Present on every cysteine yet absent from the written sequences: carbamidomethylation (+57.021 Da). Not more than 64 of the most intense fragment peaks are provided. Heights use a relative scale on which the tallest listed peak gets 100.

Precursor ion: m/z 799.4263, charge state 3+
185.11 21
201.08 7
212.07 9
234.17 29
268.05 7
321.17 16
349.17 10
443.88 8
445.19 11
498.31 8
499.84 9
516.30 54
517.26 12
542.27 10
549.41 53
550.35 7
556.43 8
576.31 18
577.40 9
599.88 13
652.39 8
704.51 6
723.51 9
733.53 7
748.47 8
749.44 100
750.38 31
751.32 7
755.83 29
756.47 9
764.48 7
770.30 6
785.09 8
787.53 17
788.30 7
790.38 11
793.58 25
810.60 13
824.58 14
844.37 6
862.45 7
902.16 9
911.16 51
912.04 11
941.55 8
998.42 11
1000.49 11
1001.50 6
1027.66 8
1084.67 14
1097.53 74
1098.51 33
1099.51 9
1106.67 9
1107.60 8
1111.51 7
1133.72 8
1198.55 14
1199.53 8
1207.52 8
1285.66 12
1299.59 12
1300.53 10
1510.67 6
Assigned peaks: y1 at 185.11, a2 at 201.08, b3-H2O at 268.05, y7^2 at 443.88, y4-H2O at 498.31, b12^2 at 499.84, y4 at 516.30, y4 isotope at 517.26, y10^2 at 549.41, b6 at 576.31, b6 isotope at 577.40, b14^2 or y11^2 at 599.88, y5 at 652.39, y22^3 at 704.51, y23^3 at 723.51, y6 at 749.44, y6 isotope at 750.38, b18^2 or y24^3 at 755.83, b9-NH3 at 770.30, precursor-H2O^3 at 793.58, b19^2 at 824.58, b10 at 844.37, y18^2 at 862.45, y19-H2O^2 at 902.16, y19^2 at 911.16, b11 at 941.55, b12 at 998.42, y9 at 1000.49, y9 isotope at 1001.50, y21^2 at 1027.66, y23^2 at 1084.67, y10 at 1097.53, y10 isotope at 1098.51, b24^2 at 1106.67, b13 at 1111.51, b14 or y11 at 1198.55, y12 at 1285.66, b15 at 1299.59, b15 isotope at 1300.53, b18 at 1510.67
Interpretation: MPGGPK(+8)PGGGPGLSTPGGHPK(+8)PPHR(+10)
Reliability: firm, 99%
Next best: nothing close
Mods: a heavy SILAC label on K6, a heavy SILAC label on K21 and a heavy SILAC label on R25
Molecular formula: C86[13C]18H164N26[15N]8O28S
Theoretical neutral mass: 2395.2542 Da
Bond coverage: 16 of 24
Protein: Splicing factor, proline- and glutamine-rich (SFPQ, P23246)
Order not shown by the fragments: M1-P2, P5-K6, S14-T15, P22-H24

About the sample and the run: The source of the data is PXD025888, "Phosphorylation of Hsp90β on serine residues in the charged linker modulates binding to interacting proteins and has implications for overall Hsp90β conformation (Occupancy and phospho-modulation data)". In terms of species, the sample is from Homo sapiens. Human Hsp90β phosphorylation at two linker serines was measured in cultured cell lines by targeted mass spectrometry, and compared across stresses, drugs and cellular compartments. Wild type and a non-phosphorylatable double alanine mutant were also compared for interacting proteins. Tandem mass spectra were obtained on Orbitrap Fusion. The fragment scans are low resolution (about ±0.5 m/z).